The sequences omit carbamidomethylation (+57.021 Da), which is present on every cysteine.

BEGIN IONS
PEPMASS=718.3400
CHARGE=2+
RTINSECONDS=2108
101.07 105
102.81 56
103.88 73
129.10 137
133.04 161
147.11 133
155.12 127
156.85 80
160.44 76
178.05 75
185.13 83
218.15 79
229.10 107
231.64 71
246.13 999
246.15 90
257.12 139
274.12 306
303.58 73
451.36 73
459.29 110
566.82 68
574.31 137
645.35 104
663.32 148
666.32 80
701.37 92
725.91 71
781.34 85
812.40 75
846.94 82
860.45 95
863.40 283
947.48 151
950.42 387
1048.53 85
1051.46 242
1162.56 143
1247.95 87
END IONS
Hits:
* CLNTSTNAN[+0.9840]GAIAK 0.98
Molecular formula: C57H98N18O23S | Intensity explained: 49% | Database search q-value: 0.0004 | Source protein: Putative Xaa-Pro aminopeptidase FRA1 (FRA1, Q07825) | Location: 422-435 | Organism: Saccharomyces cerevisiae | Measured neutral mass: 1434.665 Da | Residues whose order the peaks leave open: C1-L2, T6-N7, G10-I12
Fragment matches: 246.13 [a2], 274.12 [b2], 133.04 [a1], 947.48 [y10], 1162.56 [y12], 129.10 [y1-H2O], 574.31 [y6], 147.11 [y1], 459.29 [y5], 645.35 [y7], 860.45 [y9], 1048.53 [y11], 185.13 [AI internal], 218.15 [y2]

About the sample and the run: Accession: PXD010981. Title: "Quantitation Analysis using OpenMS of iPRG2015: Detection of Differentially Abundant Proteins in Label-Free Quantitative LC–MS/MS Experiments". The sample was taken from Saccharomyces cerevisiae. Benchmark study testing how statistical analysis affects the detection of differentially abundant proteins in label-free LC-MS/MS. Four samples with a constant yeast tryptic digest background were spiked with six proteins at different known amounts, and each sample was analysed in three acquisitions. This project holds the OpenMS analysis exported to mzTab. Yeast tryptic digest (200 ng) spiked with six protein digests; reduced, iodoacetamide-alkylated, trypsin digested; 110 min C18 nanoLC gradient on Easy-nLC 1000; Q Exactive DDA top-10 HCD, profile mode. Experimental condition: strain: S288c (ATCC 204508); material: tryptic digest of whole cells with spiked-in protein digests; spike-in mixture: sample 1. Digestion: trypsin. The instrument in this experiment was Q Exactive; ions were fragmented by HCD.